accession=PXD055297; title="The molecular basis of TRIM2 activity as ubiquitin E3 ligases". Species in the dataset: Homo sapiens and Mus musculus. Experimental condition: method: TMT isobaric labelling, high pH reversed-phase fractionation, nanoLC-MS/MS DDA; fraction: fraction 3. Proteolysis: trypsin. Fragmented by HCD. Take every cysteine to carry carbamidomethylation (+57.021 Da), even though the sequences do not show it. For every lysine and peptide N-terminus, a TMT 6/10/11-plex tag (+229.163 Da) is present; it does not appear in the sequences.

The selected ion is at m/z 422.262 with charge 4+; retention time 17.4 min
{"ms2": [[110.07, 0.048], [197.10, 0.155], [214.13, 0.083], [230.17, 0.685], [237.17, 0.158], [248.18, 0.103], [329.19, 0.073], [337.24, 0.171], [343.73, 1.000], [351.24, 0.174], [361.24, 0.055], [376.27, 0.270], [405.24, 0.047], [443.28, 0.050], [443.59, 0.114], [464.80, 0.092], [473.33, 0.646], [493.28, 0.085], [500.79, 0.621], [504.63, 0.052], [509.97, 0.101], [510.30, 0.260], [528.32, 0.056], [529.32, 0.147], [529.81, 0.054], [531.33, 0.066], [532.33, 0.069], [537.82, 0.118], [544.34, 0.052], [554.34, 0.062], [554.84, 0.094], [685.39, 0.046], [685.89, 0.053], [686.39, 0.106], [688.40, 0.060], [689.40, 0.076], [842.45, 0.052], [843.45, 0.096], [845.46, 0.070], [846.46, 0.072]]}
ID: NKPSDGRPK [0.99]
Modifications: only the fixed ones; Elemental formula: C65[13C]12H131N18[15N]3O20; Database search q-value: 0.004; Specificity: one end was not made by the enzyme; Stretches of unproven order: N1-K2, P3-S4, G6-R7
Annotation:
214.13 → internal GR
230.17 → tag ion
237.17 → y2^2
329.19 → y7^3
343.73 → y4^2
351.24 → b2^2
376.27 → y1
405.24 → b7^3
443.28 → b4^2
473.33 → y2
493.28 → y7^2
500.79 → b5^2